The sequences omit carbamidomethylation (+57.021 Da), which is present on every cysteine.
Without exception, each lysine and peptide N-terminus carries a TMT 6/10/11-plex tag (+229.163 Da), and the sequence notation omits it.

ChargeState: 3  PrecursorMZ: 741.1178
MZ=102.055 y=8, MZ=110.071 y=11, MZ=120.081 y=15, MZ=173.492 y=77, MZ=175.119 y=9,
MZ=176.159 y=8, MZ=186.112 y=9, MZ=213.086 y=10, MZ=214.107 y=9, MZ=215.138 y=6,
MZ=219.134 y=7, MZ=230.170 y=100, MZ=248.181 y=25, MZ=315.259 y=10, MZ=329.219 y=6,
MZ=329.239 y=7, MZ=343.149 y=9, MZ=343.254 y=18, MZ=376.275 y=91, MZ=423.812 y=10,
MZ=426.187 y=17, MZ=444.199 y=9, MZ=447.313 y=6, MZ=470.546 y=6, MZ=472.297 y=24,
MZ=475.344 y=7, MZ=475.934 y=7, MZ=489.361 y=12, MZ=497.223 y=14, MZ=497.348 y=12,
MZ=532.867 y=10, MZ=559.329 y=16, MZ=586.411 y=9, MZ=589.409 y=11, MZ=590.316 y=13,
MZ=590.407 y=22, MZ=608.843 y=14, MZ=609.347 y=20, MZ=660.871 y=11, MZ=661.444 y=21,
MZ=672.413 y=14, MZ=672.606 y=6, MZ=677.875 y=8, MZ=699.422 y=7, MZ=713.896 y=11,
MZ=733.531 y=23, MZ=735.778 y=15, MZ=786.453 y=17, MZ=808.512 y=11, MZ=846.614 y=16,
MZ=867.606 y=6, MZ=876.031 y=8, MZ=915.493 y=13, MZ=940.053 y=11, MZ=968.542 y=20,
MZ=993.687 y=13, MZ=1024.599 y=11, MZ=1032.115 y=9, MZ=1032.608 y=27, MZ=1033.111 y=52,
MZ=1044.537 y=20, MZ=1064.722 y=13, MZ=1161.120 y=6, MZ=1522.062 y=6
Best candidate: IESLNEEIAFLKK, probability 0.65 or IESLNEELAFLKK, probability 0.30
Neutral mass: 2220.332 Da
Peaks accounted for, taking the likeliest candidate: whole tag at 230.17 | y1 at 376.28 | b2 at 472.30 | y2 at 733.53 | b7 at 1044.54 | b1 at 343.25 | b5 at 786.45 | b3 at 559.33 | y3 at 846.61 | immonium F at 120.08 | b4 at 672.41 | b6 at 915.49 | y4 at 993.69 | y5 at 1064.72 | y4++ at 497.35 | y6++ at 589.41 | y12++ at 940.05 | a1 at 315.26 | y3++ at 423.81 | y5++ at 532.87 | immonium E at 102.06

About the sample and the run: Sample species: Sus scrofa domesticus. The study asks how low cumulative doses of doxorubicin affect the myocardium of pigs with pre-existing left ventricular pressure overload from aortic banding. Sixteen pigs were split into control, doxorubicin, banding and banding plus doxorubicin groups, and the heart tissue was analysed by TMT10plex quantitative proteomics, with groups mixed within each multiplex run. Sample conditions: strain: Large White; material: myocardial tissue. Protein cleavage by trypsin. Acquisition details: instrument Orbitrap Fusion, fragmentation HCD.